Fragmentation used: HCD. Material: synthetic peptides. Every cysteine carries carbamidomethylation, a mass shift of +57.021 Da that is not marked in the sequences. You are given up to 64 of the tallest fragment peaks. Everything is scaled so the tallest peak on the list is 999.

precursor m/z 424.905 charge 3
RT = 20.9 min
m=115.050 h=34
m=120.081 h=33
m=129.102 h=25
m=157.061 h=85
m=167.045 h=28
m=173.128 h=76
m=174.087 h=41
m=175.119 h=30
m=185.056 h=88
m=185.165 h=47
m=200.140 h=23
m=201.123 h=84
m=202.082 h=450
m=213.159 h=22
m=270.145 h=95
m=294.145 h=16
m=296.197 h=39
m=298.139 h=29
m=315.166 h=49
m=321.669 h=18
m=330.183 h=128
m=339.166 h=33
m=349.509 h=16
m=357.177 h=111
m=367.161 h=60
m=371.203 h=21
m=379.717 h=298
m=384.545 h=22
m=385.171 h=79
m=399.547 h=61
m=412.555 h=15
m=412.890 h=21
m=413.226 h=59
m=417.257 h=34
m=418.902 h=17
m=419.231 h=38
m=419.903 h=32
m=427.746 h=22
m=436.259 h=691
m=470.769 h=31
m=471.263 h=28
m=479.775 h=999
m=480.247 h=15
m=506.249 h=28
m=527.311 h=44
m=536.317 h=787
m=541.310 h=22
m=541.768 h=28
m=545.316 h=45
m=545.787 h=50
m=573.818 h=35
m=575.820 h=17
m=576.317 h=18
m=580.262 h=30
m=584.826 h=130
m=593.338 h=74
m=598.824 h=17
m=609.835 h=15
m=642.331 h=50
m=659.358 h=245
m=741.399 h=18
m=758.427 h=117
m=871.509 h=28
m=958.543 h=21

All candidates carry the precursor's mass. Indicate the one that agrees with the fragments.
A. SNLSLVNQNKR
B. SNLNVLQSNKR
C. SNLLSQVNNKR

Candidate A: SNLSLVNQNKR. How many b and y ions does each candidate match? 15 for A, 8 for B and 10 for C.

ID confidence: very strong, 99%
Peak labels: y1 = 175.12; y3 = 417.26; y4 = 545.32; y5 = 659.36; y5++ = 330.18; y6 = 758.43; y6++ = 379.72; y7 = 871.51; y7++ = 436.26; y8 = 958.54; y8++ = 479.78; y9++ = 536.32; y10++ = 593.34; b2 = 202.08; b3 = 315.17; y5-NH3 = 642.33; y5-NH3++ = 321.67; y6-NH3 = 741.40; y6-NH3++ = 371.20; y7-NH3++ = 427.75; y8-H2O++ = 470.77; y8-NH3++ = 471.26; y9-H2O++ = 527.31; y10-NH3++ = 584.83; b2-NH3 = 185.06; b3-NH3 = 298.14; b4-NH3 = 385.17; a2 = 174.09; parent-H2O+++ = 418.90; parent-NH3+++ = 419.23; LS-CO internal = 173.13; LV-CO internal = 185.17; LS internal = 201.12; LV internal = 213.16